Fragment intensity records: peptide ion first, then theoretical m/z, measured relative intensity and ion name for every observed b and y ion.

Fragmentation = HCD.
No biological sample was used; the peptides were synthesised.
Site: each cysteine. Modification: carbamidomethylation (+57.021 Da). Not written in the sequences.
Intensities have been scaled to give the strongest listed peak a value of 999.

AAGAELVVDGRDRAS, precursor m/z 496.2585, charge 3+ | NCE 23
```
m/z 143.081, rel 190, assignment b2
m/z 200.103, rel 60, assignment b3
m/z 271.140, rel 40, assignment b4
m/z 331.172, rel 40, assignment y6^2+
m/z 388.686, rel 10, assignment y7^2+
m/z 400.183, rel 20, assignment b5
m/z 438.220, rel 40, assignment y8^2+
m/z 487.754, rel 110, assignment y9^2+
m/z 544.296, rel 150, assignment y10^2+
m/z 608.818, rel 250, assignment y11^2+
m/z 644.336, rel 80, assignment y12^2+
m/z 672.847, rel 999, assignment y13^2+
m/z 708.365, rel 100, assignment y14^2+
```

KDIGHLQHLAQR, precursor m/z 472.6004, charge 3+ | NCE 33
```
m/z 175.119, rel 430, assignment y1
m/z 244.129, rel 100, assignment b2
m/z 276.150, rel 60, assignment b5^2+
m/z 303.178, rel 110, assignment y2
m/z 312.682, rel 300, assignment y5^2+
m/z 332.692, rel 50, assignment b6^2+
m/z 357.213, rel 40, assignment b3
m/z 374.215, rel 649, assignment y3
m/z 376.712, rel 20, assignment y6^2+
m/z 396.722, rel 30, assignment b7^2+
m/z 414.235, rel 30, assignment b4
m/z 433.254, rel 100, assignment y7^2+
m/z 465.251, rel 100, assignment b8^2+
m/z 487.299, rel 669, assignment y4
m/z 501.783, rel 380, assignment y8^2+
m/z 521.793, rel 110, assignment b9^2+
m/z 530.294, rel 649, assignment y9^2+
m/z 551.294, rel 200, assignment b5
m/z 557.312, rel 30, assignment b10^2+
m/z 586.836, rel 529, assignment y10^2+
m/z 621.341, rel 10, assignment b11^2+
m/z 624.358, rel 769, assignment y5
m/z 644.349, rel 999, assignment y11^2+
m/z 752.416, rel 509, assignment y6
m/z 792.436, rel 60, assignment b7
m/z 865.500, rel 360, assignment y7
m/z 929.495, rel 10, assignment b8
m/z 1002.559, rel 20, assignment y8
m/z 1059.581, rel 50, assignment y9
```

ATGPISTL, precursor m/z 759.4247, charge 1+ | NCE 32
```
m/z 173.092, rel 50, assignment b2
m/z 230.114, rel 70, assignment b3
m/z 233.150, rel 70, assignment y2
m/z 320.182, rel 210, assignment y3
m/z 327.166, rel 470, assignment b4
m/z 440.250, rel 999, assignment b5
m/z 527.282, rel 310, assignment b6
m/z 530.318, rel 799, assignment y5
m/z 587.340, rel 529, assignment y6
m/z 628.330, rel 130, assignment b7
m/z 688.388, rel 80, assignment y7
```

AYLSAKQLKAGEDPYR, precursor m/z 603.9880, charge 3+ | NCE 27
```
m/z 175.119, rel 50, assignment y1
m/z 235.108, rel 440, assignment b2
m/z 348.192, rel 110, assignment b3
m/z 404.185, rel 20, assignment y7^2+
m/z 435.235, rel 589, assignment y3
m/z 468.233, rel 50, assignment y8^2+
m/z 502.300, rel 40, assignment b9^2+
m/z 506.261, rel 10, assignment b5
m/z 537.819, rel 100, assignment b10^2+
m/z 550.262, rel 60, assignment y4
m/z 588.804, rel 30, assignment y10^2+
m/z 630.851, rel 10, assignment b12^2+
m/z 652.852, rel 130, assignment y11^2+
m/z 679.305, rel 40, assignment y5
m/z 688.370, rel 579, assignment y12^2+
m/z 731.886, rel 889, assignment y13^2+
m/z 736.326, rel 190, assignment y6
m/z 762.414, rel 50, assignment b7
m/z 788.428, rel 999, assignment y14^2+
m/z 807.363, rel 320, assignment y7
m/z 869.960, rel 60, assignment y15^2+
m/z 875.499, rel 90, assignment b8
m/z 935.458, rel 60, assignment y8
m/z 1003.594, rel 30, assignment b9
m/z 1048.542, rel 30, assignment y9
m/z 1176.601, rel 10, assignment y10
```

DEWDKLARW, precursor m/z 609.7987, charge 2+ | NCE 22
```
m/z 205.097, rel 50, assignment y1
m/z 245.077, rel 190, assignment b2
m/z 361.198, rel 110, assignment y2
m/z 394.724, rel 50, assignment y6^2+
m/z 431.156, rel 100, assignment b3
m/z 432.235, rel 230, assignment y3
m/z 487.764, rel 999, assignment y7^2+
m/z 507.754, rel 609, assignment b8^2+
m/z 545.319, rel 330, assignment y4
m/z 546.183, rel 220, assignment b4
m/z 552.285, rel 589, assignment y8^2+
m/z 673.414, rel 370, assignment y5
m/z 674.278, rel 50, assignment b5
m/z 787.362, rel 100, assignment b6
m/z 788.441, rel 410, assignment y6
m/z 858.399, rel 70, assignment b7
m/z 974.521, rel 180, assignment y7
```

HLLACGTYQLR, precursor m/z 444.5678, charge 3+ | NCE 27
```
m/z 175.119, rel 200, assignment y1
m/z 218.139, rel 30, assignment b4^2+
m/z 251.150, rel 380, assignment b2
m/z 288.203, rel 270, assignment y2
m/z 290.166, rel 120, assignment y4^2+
m/z 298.155, rel 40, assignment b5^2+
m/z 340.690, rel 10, assignment y5^2+
m/z 364.234, rel 290, assignment b3
m/z 377.189, rel 80, assignment b7^2+
m/z 416.262, rel 649, assignment y3
m/z 435.271, rel 539, assignment b4
m/z 449.216, rel 20, assignment y7^2+
m/z 458.721, rel 30, assignment b8^2+
m/z 579.325, rel 999, assignment y4
m/z 595.302, rel 140, assignment b5
m/z 652.324, rel 220, assignment b6
m/z 680.373, rel 190, assignment y5
m/z 737.394, rel 450, assignment y6
m/z 753.371, rel 90, assignment b7
m/z 916.435, rel 20, assignment b8
```

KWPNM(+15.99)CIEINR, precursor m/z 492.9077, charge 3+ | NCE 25
```
m/z 175.119, rel 50, assignment y1
m/z 289.162, rel 60, assignment y2
m/z 315.182, rel 80, assignment b2
m/z 322.690, rel 10, assignment y5^2+
m/z 337.160, rel 200, assignment b5^2+
m/z 402.246, rel 270, assignment y3
m/z 402.705, rel 20, assignment y6^2+
m/z 412.234, rel 10, assignment b3
m/z 417.175, rel 110, assignment b6^2+
m/z 473.717, rel 40, assignment b7^2+
m/z 476.223, rel 20, assignment y7^2+
m/z 526.277, rel 150, assignment b4
m/z 531.289, rel 999, assignment y4
m/z 533.244, rel 20, assignment y8^2+
m/z 538.239, rel 10, assignment b8^2+
m/z 581.771, rel 250, assignment y9^2+
m/z 644.373, rel 260, assignment y5
m/z 673.313, rel 80, assignment b5
m/z 804.403, rel 200, assignment y6
m/z 833.343, rel 150, assignment b6
m/z 946.427, rel 30, assignment b7
m/z 1075.470, rel 10, assignment b8
```

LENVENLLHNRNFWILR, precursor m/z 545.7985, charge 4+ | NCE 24
```
m/z 243.134, rel 232, assignment b2
m/z 357.177, rel 35, assignment b3
m/z 456.245, rel 12, assignment b4
m/z 532.635, rel 23, assignment y12^3+
m/z 559.815, rel 23, assignment y8^2+
m/z 575.650, rel 93, assignment y13^3+
m/z 608.672, rel 105, assignment y14^3+
m/z 628.344, rel 81, assignment y9^2+
m/z 646.687, rel 999, assignment y15^3+
m/z 684.886, rel 35, assignment y10^2+
m/z 689.701, rel 267, assignment y16^3+
m/z 741.428, rel 12, assignment y11^2+
m/z 798.450, rel 35, assignment y12^2+
m/z 862.971, rel 93, assignment y13^2+
```

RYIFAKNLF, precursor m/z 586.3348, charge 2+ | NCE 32
```
m/z 166.086, rel 80, assignment y1
m/z 279.170, rel 130, assignment y2
m/z 320.172, rel 30, assignment b2
m/z 390.232, rel 90, assignment b6^2+
m/z 393.213, rel 30, assignment y3
m/z 433.256, rel 160, assignment b3
m/z 447.253, rel 749, assignment b7^2+
m/z 503.795, rel 529, assignment b8^2+
m/z 521.308, rel 50, assignment y4
m/z 580.324, rel 260, assignment b4
m/z 651.361, rel 779, assignment b5
m/z 779.456, rel 999, assignment b6
m/z 893.499, rel 290, assignment b7
```

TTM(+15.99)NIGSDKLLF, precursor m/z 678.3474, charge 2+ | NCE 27
```
m/z 166.086, rel 430, assignment y1
m/z 203.103, rel 180, assignment b2
m/z 279.170, rel 539, assignment y2
m/z 350.138, rel 100, assignment b3
m/z 392.254, rel 30, assignment y3
m/z 464.181, rel 420, assignment b4
m/z 482.724, rel 70, assignment b9^2+
m/z 520.349, rel 70, assignment y4
m/z 539.266, rel 400, assignment b10^2+
m/z 577.265, rel 579, assignment b5
m/z 595.808, rel 240, assignment b11^2+
m/z 627.824, rel 50, assignment y11^2+
m/z 634.286, rel 40, assignment b6
m/z 635.376, rel 60, assignment y5
m/z 721.319, rel 20, assignment b7
m/z 722.408, rel 100, assignment y6
m/z 779.430, rel 999, assignment y7
m/z 836.345, rel 60, assignment b8
m/z 892.514, rel 160, assignment y8
m/z 964.440, rel 130, assignment b9
m/z 1006.557, rel 220, assignment y9
m/z 1077.525, rel 500, assignment b10
m/z 1153.592, rel 130, assignment y10
m/z 1190.609, rel 120, assignment b11
```

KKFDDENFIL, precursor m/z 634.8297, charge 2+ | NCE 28
```
m/z 132.102, rel 120, assignment y1
m/z 245.186, rel 260, assignment y2
m/z 257.197, rel 50, assignment b2
m/z 404.266, rel 50, assignment b3
m/z 439.206, rel 120, assignment b7^2+
m/z 512.740, rel 689, assignment b8^2+
m/z 519.293, rel 60, assignment b4
m/z 569.282, rel 370, assignment b9^2+
m/z 635.340, rel 290, assignment y5
m/z 763.362, rel 70, assignment b6
m/z 877.405, rel 250, assignment b7
m/z 1024.473, rel 999, assignment b8
m/z 1137.557, rel 120, assignment b9
```

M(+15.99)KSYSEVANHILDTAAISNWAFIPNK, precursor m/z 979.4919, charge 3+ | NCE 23
```
m/z 358.208, rel 874, assignment y3
m/z 471.293, rel 125, assignment y4
m/z 638.803, rel 250, assignment b11^2+
m/z 838.901, rel 125, assignment b15^2+
m/z 874.420, rel 250, assignment b16^2+
m/z 930.962, rel 125, assignment b17^2+
m/z 974.478, rel 999, assignment b18^2+
m/z 1076.552, rel 250, assignment y9
m/z 1189.636, rel 125, assignment y10
m/z 1233.592, rel 125, assignment b22^2+
m/z 1290.134, rel 250, assignment b23^2+
```

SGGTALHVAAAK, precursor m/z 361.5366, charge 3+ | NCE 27
```
m/z 145.061, rel 809, assignment b2
m/z 145.097, rel 60, assignment y3^2+
m/z 147.113, rel 519, assignment y1
m/z 202.082, rel 100, assignment b3
m/z 218.150, rel 320, assignment y2
m/z 289.187, rel 220, assignment y3
m/z 298.679, rel 589, assignment y6^2+
m/z 303.130, rel 20, assignment b4
m/z 312.659, rel 30, assignment b7^2+
m/z 355.221, rel 400, assignment y7^2+
m/z 360.224, rel 649, assignment y4
m/z 362.193, rel 30, assignment b8^2+
m/z 374.167, rel 30, assignment b5
m/z 390.740, rel 549, assignment y8^2+
m/z 441.264, rel 410, assignment y9^2+
m/z 459.293, rel 669, assignment y5
m/z 469.775, rel 569, assignment y10^2+
m/z 498.285, rel 679, assignment y11^2+
m/z 596.352, rel 999, assignment y6
m/z 624.310, rel 20, assignment b7
m/z 709.436, rel 400, assignment y7
m/z 723.378, rel 10, assignment b8
m/z 780.473, rel 230, assignment y8
m/z 794.416, rel 20, assignment b9
m/z 865.453, rel 10, assignment b10
m/z 881.520, rel 20, assignment y9
```